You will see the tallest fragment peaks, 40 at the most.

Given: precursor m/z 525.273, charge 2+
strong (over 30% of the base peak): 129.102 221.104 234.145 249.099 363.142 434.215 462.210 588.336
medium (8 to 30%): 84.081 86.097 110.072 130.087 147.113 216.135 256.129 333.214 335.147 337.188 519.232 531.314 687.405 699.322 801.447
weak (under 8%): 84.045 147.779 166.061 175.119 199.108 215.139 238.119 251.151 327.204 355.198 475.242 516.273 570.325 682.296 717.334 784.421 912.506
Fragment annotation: -
Peptide call: none found

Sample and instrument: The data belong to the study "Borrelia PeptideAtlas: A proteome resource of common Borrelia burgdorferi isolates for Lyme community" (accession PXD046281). Sampled organism(s): Borreliella burgdorferi. Conditions of this sample: run type: fraction series; strain: B31-5A4; extract: total proteome, high pH reversed-phase fractionation; fraction: fraction 12.